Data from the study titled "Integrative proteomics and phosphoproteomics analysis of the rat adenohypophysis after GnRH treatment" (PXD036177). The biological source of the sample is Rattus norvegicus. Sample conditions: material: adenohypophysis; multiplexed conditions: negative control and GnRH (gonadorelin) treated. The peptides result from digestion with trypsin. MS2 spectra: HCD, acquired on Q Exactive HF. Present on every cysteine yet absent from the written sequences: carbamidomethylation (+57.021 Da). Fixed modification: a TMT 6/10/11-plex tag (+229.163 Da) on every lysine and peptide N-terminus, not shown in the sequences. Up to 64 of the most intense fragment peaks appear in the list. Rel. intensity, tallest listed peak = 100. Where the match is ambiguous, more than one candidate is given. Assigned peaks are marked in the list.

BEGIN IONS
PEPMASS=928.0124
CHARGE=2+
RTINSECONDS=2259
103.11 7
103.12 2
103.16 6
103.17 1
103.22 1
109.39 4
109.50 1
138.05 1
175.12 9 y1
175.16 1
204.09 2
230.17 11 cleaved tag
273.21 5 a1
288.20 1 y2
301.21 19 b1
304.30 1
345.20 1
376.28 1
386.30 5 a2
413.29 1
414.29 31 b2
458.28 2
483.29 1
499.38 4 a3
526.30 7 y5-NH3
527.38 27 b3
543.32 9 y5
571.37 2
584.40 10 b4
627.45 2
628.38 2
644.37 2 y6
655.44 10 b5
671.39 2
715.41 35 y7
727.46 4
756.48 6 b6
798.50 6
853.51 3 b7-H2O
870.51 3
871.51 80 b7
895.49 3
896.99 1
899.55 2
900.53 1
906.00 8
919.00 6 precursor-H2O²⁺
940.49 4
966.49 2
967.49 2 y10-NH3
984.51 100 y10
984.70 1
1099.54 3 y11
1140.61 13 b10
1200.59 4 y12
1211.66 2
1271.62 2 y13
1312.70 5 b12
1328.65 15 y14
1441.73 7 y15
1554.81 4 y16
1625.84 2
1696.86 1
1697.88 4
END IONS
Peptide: ALIGATDPGDATPGTIR
Posterior probability: 99%
Other contenders: -
Modifications: only the fixed ones
Share of listed intensity explained: 83%
Bonds covered: 12 of 16
Source protein: Nucleoside diphosphate kinase (Nme3, Q99NI1)